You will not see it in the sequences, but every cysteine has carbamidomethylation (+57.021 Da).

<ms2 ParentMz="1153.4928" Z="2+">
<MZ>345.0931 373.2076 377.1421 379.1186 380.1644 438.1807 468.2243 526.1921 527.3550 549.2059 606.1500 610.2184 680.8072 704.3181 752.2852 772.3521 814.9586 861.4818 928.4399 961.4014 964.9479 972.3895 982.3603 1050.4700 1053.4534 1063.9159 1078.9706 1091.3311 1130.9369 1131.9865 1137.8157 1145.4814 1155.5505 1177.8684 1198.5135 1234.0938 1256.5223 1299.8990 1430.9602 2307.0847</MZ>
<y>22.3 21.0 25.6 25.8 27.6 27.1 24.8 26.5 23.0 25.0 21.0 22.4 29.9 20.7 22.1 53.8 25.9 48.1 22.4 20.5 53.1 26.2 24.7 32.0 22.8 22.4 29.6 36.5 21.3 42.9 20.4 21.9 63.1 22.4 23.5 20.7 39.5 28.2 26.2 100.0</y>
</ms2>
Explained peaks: 1256.5223 [y10], 1050.4700 [b9], 1078.9706 [b18(2+)], 526.1921 [y4], 752.2852 [b6]
Best hit: SQMEFEAQVFKDPNEFNDM
Match probability: 0.60
Observed mass: 2304.971 Da

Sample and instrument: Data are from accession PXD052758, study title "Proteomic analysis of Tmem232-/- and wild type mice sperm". The sample material stems from Mus musculus. Recorded for this sample: material: sperm from caudal epididymis; time: 8 weeks old; multiplexed genotypes: Tmem232 knockout and wild type. The sample was digested using trypsin. The spectra were recorded on timsTOF Pro. The software merged each recognised isotope cluster into one peak at charge 1.